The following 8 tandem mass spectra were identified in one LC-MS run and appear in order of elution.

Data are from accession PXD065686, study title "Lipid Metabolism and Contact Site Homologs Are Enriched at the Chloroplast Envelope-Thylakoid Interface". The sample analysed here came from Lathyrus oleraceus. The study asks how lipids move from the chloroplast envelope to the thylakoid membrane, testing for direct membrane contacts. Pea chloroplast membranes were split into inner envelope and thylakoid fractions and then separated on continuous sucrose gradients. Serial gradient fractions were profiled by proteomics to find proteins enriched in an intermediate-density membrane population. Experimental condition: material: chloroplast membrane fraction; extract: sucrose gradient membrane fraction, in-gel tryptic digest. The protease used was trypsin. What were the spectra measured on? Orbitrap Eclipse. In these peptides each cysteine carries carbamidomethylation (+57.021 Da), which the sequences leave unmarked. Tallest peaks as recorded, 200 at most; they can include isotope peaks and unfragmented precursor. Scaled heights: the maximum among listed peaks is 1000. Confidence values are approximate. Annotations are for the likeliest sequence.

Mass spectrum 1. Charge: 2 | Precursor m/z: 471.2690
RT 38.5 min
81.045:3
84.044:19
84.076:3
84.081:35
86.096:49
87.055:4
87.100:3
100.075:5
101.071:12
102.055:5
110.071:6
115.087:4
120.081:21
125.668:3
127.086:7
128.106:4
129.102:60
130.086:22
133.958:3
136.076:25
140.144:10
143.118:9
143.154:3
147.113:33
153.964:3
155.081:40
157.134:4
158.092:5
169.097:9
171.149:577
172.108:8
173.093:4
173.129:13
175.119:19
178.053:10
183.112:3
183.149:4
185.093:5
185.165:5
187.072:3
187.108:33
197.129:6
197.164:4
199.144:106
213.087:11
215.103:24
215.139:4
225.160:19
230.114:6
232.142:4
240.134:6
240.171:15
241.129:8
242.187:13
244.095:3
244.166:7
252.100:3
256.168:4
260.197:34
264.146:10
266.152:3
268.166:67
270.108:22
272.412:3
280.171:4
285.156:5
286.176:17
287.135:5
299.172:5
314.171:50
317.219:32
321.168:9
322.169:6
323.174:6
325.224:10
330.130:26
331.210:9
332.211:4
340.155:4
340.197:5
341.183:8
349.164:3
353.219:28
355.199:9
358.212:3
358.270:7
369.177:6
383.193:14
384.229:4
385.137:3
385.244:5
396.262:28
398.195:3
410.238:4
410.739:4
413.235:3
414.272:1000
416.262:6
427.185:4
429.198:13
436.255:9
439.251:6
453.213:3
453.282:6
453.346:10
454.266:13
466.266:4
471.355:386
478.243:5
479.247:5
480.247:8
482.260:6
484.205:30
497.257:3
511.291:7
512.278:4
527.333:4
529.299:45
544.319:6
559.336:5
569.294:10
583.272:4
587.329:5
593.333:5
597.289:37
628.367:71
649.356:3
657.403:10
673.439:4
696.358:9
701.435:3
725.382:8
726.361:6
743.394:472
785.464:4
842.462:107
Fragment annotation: {"147.11": "y1 +K", "260.20": "y2 +L", "317.22": "y3 +G", "414.27": "y4 +P", "529.30": "y5 +D", "628.37": "y6 +V", "743.39": "y7 +D", "842.46": "y8 +V", "199.14": "b2 +VV", "314.17": "b3 +D", "129.10": "y1-H2O", "130.09": "y1-NH3", "242.19": "y2-H2O", "396.26": "y4-H2O", "511.29": "y5-H2O", "725.38": "y7-H2O", "726.36": "y7-NH3", "171.15": "a2", "286.18": "a3", "127.09": "int PG-CO", "155.08": "int PG", "185.09": "int DP-CO", "187.11": "int VD-CO", "213.09": "int DP", "215.10": "int VD", "268.17": "int PGL", "270.11": "int DPG", "330.13": "int DVD", "369.18": "int VDPG", "383.19": "int DPGL", "427.19": "int DVDP", "429.20": "int VDVD", "84.08": "Imm-K-NH3", "86.10": "Imm-L/I", "87.10": "Imm-L/I iso1"}
Best match: VVDVDPGLK, probability 99%

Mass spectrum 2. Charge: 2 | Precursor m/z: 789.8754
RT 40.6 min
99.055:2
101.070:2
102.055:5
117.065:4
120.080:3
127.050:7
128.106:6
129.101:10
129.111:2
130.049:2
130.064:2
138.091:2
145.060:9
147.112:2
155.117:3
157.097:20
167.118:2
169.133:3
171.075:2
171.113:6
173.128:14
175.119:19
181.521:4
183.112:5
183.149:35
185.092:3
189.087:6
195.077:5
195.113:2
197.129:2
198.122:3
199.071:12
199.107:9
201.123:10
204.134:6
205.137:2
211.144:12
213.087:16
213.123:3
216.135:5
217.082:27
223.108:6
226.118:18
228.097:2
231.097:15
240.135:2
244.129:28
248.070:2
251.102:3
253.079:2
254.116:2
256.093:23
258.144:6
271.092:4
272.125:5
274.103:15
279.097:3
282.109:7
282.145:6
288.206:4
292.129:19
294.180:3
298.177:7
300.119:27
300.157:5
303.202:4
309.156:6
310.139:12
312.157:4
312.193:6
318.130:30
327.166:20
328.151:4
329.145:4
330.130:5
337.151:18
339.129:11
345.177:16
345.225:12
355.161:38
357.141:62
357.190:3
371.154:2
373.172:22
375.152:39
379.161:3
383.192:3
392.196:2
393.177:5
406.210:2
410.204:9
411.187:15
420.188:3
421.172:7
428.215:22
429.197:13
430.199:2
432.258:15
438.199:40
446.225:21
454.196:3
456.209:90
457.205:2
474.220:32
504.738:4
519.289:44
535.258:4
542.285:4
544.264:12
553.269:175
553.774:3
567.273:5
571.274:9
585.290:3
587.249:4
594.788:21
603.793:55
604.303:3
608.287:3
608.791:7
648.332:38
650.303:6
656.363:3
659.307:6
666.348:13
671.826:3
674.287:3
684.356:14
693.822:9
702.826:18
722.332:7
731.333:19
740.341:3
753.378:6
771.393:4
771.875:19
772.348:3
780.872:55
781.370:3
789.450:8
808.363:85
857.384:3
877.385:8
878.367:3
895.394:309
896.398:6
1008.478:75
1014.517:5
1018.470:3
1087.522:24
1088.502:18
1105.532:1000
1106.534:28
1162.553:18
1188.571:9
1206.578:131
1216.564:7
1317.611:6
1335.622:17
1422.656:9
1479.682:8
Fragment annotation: {"175.12": "y1 +R", "288.21": "y2 +L", "345.23": "y3 +G", "432.26": "y4 +S", "519.29": "y5 +S", "648.33": "y6 +E", "808.36": "y7 +C", "895.39": "y8 +S", "1008.48": "y9 +I", "504.74": "y9²⁺", "1105.53": "y10 +P", "553.27": "y10²⁺", "1206.58": "y11 +T", "603.79": "y11²⁺", "1335.62": "y12 +E", "1422.66": "y13 +S", "1479.68": "y14 +G", "740.34": "y14²⁺", "157.10": "b2 +VG", "244.13": "b3 +S", "373.17": "b4 +E", "474.22": "b5 +T", "571.27": "b6 +P", "684.36": "b7 +I", "771.39": "b8 +S", "877.39": "y8-H2O", "878.37": "y8-NH3", "1087.52": "y10-H2O", "1088.50": "y10-NH3", "544.26": "y10-H2O²⁺", "1188.57": "y11-H2O", "594.79": "y11-H2O²⁺", "1317.61": "y12-H2O", "659.31": "y12-H2O²⁺", "702.83": "y13-H2O²⁺", "731.33": "y14-H2O²⁺", "226.12": "b3-H2O", "355.16": "b4-H2O", "456.21": "b5-H2O", "666.35": "b7-H2O", "753.38": "b8-H2O", "129.10": "a2", "216.14": "a3", "345.18": "a4", "446.23": "a5", "656.36": "a7", "780.87": "prec-H2O²⁺", "117.07": "int GS-CO", "127.05": "int GS-H2O", "145.06": "int GS", "171.11": "int GL", "173.13": "int IS-CO", "183.11": "int IS-H2O", "183.15": "int PI-CO", "189.09": "int SE-CO", "199.07": "int SE-H2O", "199.11": "int TP", "201.12": "int IS", "211.14": "int PI", "213.09": "int ET-H2O", "217.08": "int SE", "231.10": "int ET", "240.14": "int SGL-H2O", "248.07": "int SC", "256.09": "int GSE-H2O", "258.14": "int SGL", "274.10": "int GSE", "294.18": "int TPI-H2O", "298.18": "int PIS", "300.12": "int SET-H2O", "310.14": "int ETP-H2O", "312.19": "int TPI", "318.13": "int SET", "328.15": "int ETP", "375.15": "int GSET", "587.25": "int PISCE", "102.06": "Imm-E", "553.77": "y10²⁺ iso1", "781.37": "prec-H2O²⁺ iso1", "896.40": "y8 iso1", "1106.53": "y10 iso1"}
Best match: VGSETPISCESSGLR, probability 99%

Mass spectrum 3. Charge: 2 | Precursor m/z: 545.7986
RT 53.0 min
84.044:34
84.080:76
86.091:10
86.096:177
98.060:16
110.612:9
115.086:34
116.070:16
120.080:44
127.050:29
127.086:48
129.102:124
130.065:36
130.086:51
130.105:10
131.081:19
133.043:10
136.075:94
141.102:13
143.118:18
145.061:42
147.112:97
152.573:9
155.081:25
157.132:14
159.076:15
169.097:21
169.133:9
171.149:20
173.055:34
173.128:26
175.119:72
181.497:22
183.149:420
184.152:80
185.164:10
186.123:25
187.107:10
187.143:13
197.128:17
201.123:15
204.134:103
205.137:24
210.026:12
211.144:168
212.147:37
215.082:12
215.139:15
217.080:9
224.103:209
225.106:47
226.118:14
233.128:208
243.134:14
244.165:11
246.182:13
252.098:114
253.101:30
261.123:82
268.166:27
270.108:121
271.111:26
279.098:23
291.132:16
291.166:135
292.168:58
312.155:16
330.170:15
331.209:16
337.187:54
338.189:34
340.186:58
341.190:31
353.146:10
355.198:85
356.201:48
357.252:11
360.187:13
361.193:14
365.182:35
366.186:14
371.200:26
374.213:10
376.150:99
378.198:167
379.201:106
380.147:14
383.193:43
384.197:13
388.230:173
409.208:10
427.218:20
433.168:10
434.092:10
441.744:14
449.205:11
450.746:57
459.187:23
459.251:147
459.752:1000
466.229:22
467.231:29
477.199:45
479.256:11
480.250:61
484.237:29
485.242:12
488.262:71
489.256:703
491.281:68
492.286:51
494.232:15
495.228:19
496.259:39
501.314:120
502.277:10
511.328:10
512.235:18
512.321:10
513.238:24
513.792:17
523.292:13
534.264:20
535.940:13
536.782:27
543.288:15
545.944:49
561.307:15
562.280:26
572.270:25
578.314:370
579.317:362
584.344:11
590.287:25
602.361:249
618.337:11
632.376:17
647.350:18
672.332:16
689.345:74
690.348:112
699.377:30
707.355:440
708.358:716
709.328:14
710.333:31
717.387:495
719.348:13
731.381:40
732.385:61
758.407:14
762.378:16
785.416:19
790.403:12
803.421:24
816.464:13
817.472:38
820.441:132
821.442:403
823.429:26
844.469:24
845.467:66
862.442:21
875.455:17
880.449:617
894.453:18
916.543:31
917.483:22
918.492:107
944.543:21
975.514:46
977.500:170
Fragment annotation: {"175.12": "y1 +R", "331.21": "y3 +GV", "388.23": "y4 +G", "501.31": "y5 +I", "602.36": "y6 +T", "717.39": "y7 +D", "880.45": "y8 +Y", "977.50": "y9 +P", "489.26": "y9²⁺", "211.14": "b2 +LP", "590.29": "b5 +YDT", "371.20": "y4-NH3", "699.38": "y7-H2O", "862.44": "y8-H2O", "480.25": "y9-H2O²⁺", "572.27": "b5-H2O", "183.15": "a2", "376.15": "int PYD", "380.15": "int YDT", "477.20": "int PYDT", "86.10": "Imm-L/I", "136.08": "Imm-Y", "184.15": "a2 iso1", "212.15": "b2 iso1"}
Best match: LPYDTIGGVR, probability 99%

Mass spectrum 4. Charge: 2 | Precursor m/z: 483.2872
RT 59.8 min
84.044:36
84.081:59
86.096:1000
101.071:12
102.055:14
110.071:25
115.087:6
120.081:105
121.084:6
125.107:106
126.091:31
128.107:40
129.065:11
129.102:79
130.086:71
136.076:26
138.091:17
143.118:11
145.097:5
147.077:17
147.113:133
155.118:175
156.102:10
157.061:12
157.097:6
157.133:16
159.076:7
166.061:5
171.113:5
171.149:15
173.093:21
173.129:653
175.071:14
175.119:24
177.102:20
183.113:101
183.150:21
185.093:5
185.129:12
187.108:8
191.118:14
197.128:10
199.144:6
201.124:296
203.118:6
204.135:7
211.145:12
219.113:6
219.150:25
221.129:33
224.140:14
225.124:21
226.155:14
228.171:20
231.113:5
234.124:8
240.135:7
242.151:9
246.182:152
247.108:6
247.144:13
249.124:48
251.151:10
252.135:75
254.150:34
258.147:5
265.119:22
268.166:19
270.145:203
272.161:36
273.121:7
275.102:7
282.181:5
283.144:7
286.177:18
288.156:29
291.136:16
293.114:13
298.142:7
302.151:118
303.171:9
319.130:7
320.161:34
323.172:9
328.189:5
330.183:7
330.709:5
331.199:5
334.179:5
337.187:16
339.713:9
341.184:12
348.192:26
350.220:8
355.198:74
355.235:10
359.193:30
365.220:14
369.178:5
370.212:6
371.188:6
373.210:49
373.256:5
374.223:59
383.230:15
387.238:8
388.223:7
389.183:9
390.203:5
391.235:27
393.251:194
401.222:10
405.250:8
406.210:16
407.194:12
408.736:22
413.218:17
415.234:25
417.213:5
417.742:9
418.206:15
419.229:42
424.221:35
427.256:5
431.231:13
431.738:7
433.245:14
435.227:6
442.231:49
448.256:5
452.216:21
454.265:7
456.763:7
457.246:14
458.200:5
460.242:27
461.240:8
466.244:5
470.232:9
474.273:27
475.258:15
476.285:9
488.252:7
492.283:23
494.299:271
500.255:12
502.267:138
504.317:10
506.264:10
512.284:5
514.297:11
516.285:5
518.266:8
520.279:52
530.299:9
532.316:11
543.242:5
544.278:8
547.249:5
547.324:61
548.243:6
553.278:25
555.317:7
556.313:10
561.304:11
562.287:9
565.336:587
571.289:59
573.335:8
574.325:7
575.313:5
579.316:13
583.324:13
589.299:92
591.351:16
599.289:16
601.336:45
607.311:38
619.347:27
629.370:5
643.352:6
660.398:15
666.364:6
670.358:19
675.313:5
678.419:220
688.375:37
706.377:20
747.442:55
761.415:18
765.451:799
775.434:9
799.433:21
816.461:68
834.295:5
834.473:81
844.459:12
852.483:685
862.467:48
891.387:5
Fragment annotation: {"147.11": "y1 +K", "246.18": "y2 +V", "393.25": "y3 +F", "494.30": "y4 +T", "565.34": "y5 +A", "678.42": "y6 +L", "339.71": "y6²⁺", "765.45": "y7 +S", "383.23": "y7²⁺", "852.48": "y8 +S", "201.12": "b2 +LS", "288.16": "b3 +S", "129.10": "y1-H2O", "130.09": "y1-NH3", "228.17": "y2-H2O", "476.29": "y4-H2O", "547.32": "y5-H2O", "330.71": "y6-H2O²⁺", "331.20": "y6-NH3²⁺", "747.44": "y7-H2O", "374.22": "y7-H2O²⁺", "834.47": "y8-H2O", "417.74": "y8-H2O²⁺", "183.11": "b2-H2O", "270.15": "b3-H2O", "454.27": "b5-H2O", "555.32": "b6-H2O", "173.13": "a2", "145.10": "int AT-CO", "147.08": "int SS-CO", "157.06": "int SS-H2O", "157.13": "int LA-CO", "173.09": "int AT", "175.07": "int SS", "185.13": "int LA", "219.15": "int FV-CO", "221.13": "int TF-CO", "231.11": "int TF-H2O", "247.14": "int FV", "249.12": "int TF", "254.15": "int SLA-H2O", "268.17": "int LAT-H2O", "272.16": "int SLA", "286.18": "int LAT", "302.15": "int ATF-H2O", "320.16": "int ATF", "330.18": "int TFV-H2O", "348.19": "int TFV", "359.19": "int SSLA", "373.21": "int SLAT", "419.23": "int ATFV", "433.25": "int LATF", "84.08": "Imm-K-NH3", "86.10": "Imm-L/I", "120.08": "Imm-F", "121.08": "Imm-F iso1"}
Best match: LSSLATFVK, probability 99%

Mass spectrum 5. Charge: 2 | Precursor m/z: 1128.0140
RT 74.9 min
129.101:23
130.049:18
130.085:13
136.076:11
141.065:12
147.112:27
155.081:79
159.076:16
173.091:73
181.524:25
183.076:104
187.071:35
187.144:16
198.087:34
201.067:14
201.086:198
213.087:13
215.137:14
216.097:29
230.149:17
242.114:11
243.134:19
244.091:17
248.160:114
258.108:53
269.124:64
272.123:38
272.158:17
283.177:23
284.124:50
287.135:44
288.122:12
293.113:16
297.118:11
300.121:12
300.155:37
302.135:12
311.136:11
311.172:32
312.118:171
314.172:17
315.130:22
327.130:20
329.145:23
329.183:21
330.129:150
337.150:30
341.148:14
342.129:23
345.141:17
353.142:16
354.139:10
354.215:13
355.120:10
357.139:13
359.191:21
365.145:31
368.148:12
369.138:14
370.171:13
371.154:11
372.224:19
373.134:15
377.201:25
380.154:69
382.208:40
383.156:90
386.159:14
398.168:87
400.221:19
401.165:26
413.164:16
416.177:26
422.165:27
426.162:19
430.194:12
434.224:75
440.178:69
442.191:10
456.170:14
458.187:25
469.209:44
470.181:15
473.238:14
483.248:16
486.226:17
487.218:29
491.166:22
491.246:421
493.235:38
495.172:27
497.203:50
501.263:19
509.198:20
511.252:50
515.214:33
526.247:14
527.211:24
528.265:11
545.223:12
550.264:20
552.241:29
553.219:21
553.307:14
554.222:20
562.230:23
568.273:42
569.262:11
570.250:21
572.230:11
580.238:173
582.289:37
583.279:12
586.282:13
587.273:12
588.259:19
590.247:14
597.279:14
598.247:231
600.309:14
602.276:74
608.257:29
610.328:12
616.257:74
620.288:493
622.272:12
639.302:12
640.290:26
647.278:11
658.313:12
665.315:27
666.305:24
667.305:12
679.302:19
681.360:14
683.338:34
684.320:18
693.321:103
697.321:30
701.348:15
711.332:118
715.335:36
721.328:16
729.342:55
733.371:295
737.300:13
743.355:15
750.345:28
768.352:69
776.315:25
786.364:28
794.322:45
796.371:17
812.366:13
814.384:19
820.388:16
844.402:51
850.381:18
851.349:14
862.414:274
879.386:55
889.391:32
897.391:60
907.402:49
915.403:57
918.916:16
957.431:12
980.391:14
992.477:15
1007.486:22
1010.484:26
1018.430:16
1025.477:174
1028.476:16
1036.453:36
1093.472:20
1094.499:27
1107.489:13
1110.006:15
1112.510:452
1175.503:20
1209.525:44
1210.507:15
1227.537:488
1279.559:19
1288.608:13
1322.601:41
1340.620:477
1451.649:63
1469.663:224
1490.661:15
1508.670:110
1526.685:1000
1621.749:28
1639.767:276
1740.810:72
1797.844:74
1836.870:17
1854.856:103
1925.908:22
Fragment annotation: {"147.11": "y1 +K", "248.16": "y2 +T", "377.20": "y3 +E", "434.22": "y4 +G", "491.25": "y5 +G", "620.29": "y6 +E", "733.37": "y7 +I", "862.41": "y8 +E", "1025.48": "y9 +Y", "1112.51": "y10 +S", "1227.54": "y11 +D", "1340.62": "y12 +L", "1469.66": "y13 +E", "1526.69": "y14 +G", "1639.77": "y15 +L", "820.39": "y15²⁺", "1740.81": "y16 +T", "1797.84": "y17 +G", "1854.86": "y18 +G", "1925.91": "y19 +A", "201.09": "b2 +EA", "330.13": "b3 +E", "401.17": "b4 +A", "458.19": "b5 +G", "515.21": "b6 +G", "616.26": "b7 +T", "729.34": "b8 +L", "786.36": "b9 +G", "915.40": "b10 +E", "129.10": "y1-H2O", "130.09": "y1-NH3", "230.15": "y2-H2O", "359.19": "y3-H2O", "473.24": "y5-H2O", "602.28": "y6-H2O", "844.40": "y8-H2O", "1094.50": "y10-H2O", "1209.53": "y11-H2O", "1210.51": "y11-NH3", "1322.60": "y12-H2O", "1451.65": "y13-H2O", "1508.67": "y14-H2O", "1621.75": "y15-H2O", "183.08": "b2-H2O", "312.12": "b3-H2O", "383.16": "b4-H2O", "440.18": "b5-H2O", "497.20": "b6-H2O", "598.25": "b7-H2O", "711.33": "b8-H2O", "768.35": "b9-H2O", "897.39": "b10-H2O", "1010.48": "b11-H2O", "173.09": "a2", "302.14": "a3", "430.19": "a5", "588.26": "a7", "701.35": "a8", "141.07": "int GT-H2O", "159.08": "int GT", "187.07": "int GE", "187.14": "int TL-CO", "198.09": "int GGT-H2O", "215.14": "int TL", "216.10": "int GGT", "243.13": "int EL", "244.09": "int EGG", "258.11": "int EAG", "272.12": "int AEA", "272.16": "int GTL", "287.14": "int AGGT", "293.11": "int YE", "300.16": "int LGE", "315.13": "int EAGG", "329.15": "int AEAG", "329.18": "int GGTL", "345.14": "int GGET", "373.13": "int EGGE", "495.17": "int DSYE", "136.08": "Imm-Y"}
Best match: EAEAGGTLGELDSYEIEGGETK, probability 99%

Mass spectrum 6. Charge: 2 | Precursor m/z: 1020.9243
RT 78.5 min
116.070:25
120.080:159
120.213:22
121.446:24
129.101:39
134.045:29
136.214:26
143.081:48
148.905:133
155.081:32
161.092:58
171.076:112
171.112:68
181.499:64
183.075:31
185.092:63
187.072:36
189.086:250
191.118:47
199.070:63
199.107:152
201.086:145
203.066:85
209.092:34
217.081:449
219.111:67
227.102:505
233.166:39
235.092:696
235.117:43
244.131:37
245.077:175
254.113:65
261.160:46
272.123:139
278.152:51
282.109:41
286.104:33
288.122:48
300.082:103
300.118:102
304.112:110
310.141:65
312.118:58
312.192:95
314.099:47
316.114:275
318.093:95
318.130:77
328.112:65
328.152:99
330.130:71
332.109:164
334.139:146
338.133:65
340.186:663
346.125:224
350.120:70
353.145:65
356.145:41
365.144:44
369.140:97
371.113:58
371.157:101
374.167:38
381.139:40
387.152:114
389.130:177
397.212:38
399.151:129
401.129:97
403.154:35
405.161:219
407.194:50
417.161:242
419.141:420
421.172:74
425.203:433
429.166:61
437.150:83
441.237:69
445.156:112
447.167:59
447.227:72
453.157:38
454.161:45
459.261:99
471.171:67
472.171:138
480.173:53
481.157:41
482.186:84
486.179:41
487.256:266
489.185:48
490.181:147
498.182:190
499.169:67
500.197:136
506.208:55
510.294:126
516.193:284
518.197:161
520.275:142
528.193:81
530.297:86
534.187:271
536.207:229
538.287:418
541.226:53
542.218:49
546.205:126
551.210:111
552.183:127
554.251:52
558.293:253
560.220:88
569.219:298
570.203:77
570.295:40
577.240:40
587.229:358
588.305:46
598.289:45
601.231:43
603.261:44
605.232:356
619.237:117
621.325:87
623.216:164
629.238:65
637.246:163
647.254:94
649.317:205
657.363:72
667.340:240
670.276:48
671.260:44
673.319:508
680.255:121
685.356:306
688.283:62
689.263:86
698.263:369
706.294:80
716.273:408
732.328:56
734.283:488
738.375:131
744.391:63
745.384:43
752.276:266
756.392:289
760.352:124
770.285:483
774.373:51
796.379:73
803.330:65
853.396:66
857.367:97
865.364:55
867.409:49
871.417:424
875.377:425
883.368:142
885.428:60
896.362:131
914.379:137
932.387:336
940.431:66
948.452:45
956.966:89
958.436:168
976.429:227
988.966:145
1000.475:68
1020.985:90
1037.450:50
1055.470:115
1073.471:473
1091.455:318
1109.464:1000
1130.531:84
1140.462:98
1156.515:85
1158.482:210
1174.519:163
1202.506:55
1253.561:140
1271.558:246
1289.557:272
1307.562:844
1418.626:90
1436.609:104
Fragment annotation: {"134.05": "y1 +D", "235.09": "y2 +T", "350.12": "y3 +D", "437.15": "y4 +S", "552.18": "y5 +D", "623.22": "y6 +A", "770.29": "y7 +F", "883.37": "y8 +I", "1109.46": "y10 +PE", "1307.56": "y12 +PT", "1436.61": "y13 +E", "189.09": "b2 +ST", "405.16": "b4 +TD", "734.28": "b7 +EAE", "932.39": "b9 +PT", "1158.48": "b11 +PE", "1271.56": "b12 +I", "1418.63": "b13 +F", "217.08": "y2-H2O", "332.11": "y3-H2O", "419.14": "y4-H2O", "752.28": "y7-H2O", "865.36": "y8-H2O", "1091.46": "y10-H2O", "1289.56": "y12-H2O", "171.08": "b2-H2O", "272.12": "b3-H2O", "387.15": "b4-H2O", "516.19": "b5-H2O", "587.23": "b6-H2O", "716.27": "b7-H2O", "914.38": "b9-H2O", "1140.46": "b11-H2O", "1253.56": "b12-H2O", "161.09": "a2", "706.29": "a7", "171.11": "int PT-CO", "183.08": "int EA-H2O", "187.07": "int AD", "191.12": "int FA-CO", "199.11": "int PT", "201.09": "int EA", "203.07": "int DS", "209.09": "int EP-H2O", "219.11": "int FA", "227.10": "int EP", "233.17": "int IF-CO", "245.08": "int DE", "261.16": "int IF", "286.10": "int SDT-H2O", "300.08": "int DSD-H2O", "300.12": "int TTD-H2O", "304.11": "int SDT", "310.14": "int EPT-H2O", "312.12": "int EAE-H2O", "316.11": "int DEA", "318.09": "int DSD", "318.13": "int TTD", "328.11": "int TDE-H2O", "328.15": "int EPT", "330.13": "int EAE", "334.14": "int FAD", "340.19": "int PEI", "346.13": "int TDE", "389.13": "int ADSD", "417.16": "int TDEA", "421.17": "int FADS", "425.20": "int EPTP", "441.24": "int TPEI", "445.16": "int DEAE", "447.23": "int IFAD", "487.26": "int PEIF", "538.29": "int PTPEI", "558.29": "int PEIFA", "673.32": "int PEIFAD", "685.36": "int PTPEIF", "120.08": "Imm-F"}
Best match: STTDEAEPTPEIFADSDTD, probability 99%

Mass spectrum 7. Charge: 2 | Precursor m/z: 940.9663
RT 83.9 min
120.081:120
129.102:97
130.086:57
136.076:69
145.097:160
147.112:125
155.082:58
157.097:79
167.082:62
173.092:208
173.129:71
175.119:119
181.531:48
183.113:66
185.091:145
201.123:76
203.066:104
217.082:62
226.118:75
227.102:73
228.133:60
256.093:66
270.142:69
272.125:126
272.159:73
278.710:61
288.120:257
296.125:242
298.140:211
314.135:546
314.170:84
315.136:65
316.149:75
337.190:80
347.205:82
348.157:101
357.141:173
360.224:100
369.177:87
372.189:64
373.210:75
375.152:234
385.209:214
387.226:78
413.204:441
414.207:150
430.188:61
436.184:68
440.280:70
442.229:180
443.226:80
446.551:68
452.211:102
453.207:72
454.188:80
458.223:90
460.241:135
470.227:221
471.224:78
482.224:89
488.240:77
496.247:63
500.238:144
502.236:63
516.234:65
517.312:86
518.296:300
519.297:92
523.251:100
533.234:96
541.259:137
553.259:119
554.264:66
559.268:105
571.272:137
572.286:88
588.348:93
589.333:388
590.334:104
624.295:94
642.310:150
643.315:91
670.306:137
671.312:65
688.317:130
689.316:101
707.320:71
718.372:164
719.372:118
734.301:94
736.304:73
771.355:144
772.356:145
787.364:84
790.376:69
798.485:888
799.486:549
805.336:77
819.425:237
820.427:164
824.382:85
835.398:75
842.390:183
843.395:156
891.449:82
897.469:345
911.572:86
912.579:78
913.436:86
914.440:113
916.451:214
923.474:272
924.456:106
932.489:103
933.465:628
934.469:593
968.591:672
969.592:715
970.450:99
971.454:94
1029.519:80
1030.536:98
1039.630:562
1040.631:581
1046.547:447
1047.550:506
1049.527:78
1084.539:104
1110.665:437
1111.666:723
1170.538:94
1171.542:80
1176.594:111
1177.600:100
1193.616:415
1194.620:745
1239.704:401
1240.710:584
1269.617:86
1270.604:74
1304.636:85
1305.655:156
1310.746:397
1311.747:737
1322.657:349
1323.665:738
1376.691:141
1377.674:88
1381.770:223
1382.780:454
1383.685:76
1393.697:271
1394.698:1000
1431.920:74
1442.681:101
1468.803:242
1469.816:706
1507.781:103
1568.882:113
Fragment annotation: {"147.11": "y1 +K", "360.22": "y3 +NV", "518.30": "y5 +GT", "589.33": "y6 +A", "718.37": "y7 +E", "819.43": "y8 +T", "933.47": "y9 +N", "1046.55": "y10 +I", "1193.62": "y11 +F", "1322.66": "y12 +E", "1393.70": "y13 +A", "173.09": "b2 +TA", "288.12": "b3 +D", "375.15": "b4 +S", "488.24": "b5 +L", "559.27": "b6 +A", "688.32": "b7 +E", "129.10": "y1-H2O", "130.09": "y1-NH3", "916.45": "y9-NH3", "458.22": "y9-H2O²⁺", "1029.52": "y10-NH3", "1176.59": "y11-NH3", "1304.64": "y12-H2O", "155.08": "b2-H2O", "357.14": "b4-H2O", "470.23": "b5-H2O", "541.26": "b6-H2O", "670.31": "b7-H2O", "145.10": "a2", "460.24": "a5", "272.16": "int SLA", "298.14": "int DSL-H2O", "314.17": "int LAE", "316.15": "int DSL", "348.16": "int AEF", "372.19": "int GTNV", "120.08": "Imm-F", "519.30": "y5 iso1", "590.33": "y6 iso1", "671.31": "b7-H2O iso1", "689.32": "b7 iso1", "719.37": "y7 iso1", "820.43": "y8 iso1", "934.47": "y9 iso1", "1047.55": "y10 iso1", "1177.60": "y11-NH3 iso1"}
Best match: TADSLAEFINTEAGTNVK, probability 99%

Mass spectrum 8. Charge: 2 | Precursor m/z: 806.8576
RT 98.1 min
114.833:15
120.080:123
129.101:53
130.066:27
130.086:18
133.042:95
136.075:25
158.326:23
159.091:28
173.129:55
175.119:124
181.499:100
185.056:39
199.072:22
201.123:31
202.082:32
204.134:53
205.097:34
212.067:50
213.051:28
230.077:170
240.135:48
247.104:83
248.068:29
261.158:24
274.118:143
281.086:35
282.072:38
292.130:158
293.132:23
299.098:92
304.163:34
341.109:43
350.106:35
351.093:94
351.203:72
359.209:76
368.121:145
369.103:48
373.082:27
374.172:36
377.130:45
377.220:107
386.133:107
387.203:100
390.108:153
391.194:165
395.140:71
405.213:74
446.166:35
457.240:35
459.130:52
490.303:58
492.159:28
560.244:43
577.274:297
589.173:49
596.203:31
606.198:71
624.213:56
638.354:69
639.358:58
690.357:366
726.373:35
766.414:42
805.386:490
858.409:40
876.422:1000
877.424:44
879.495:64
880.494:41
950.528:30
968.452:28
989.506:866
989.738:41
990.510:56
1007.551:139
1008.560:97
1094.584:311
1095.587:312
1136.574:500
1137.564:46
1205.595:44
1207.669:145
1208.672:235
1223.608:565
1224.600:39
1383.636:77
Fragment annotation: {"175.12": "y1 +R", "304.16": "y2 +E", "391.19": "y3 +S", "577.27": "y4 +W", "690.36": "y5 +I", "876.42": "y7 +AD", "989.51": "y8 +L", "1136.57": "y9 +F", "1223.61": "y10 +S", "1383.64": "y11 +C", "230.08": "b2 +DN", "390.11": "b3 +C", "624.21": "b5 +SF", "374.17": "y3-NH3", "560.24": "y4-NH3", "858.41": "y7-H2O", "1205.60": "y10-H2O", "212.07": "b2-H2O", "213.05": "b2-NH3", "373.08": "b3-NH3", "459.13": "b4-H2O", "606.20": "b5-H2O", "202.08": "a2", "248.07": "int CS", "261.16": "int FL", "274.12": "int WS", "377.13": "int CSF-H2O", "387.20": "int IWS", "395.14": "int CSF", "120.08": "Imm-F", "133.04": "Imm-C(cam)", "159.09": "Imm-W", "877.42": "y7 iso1", "990.51": "y8 iso1"}
Best match: DNCSFLADIWSER, probability 99%
Another precursor seems to contribute: FGSIISGALQSSLFGK (2+), giving y2 204.13, b2 205.10, b3 292.13, y3 351.20, b4 405.21, y6 638.35, y7 766.41, y8 879.50, y9 950.53, y10 1007.55, y11 1094.58, y12 1207.67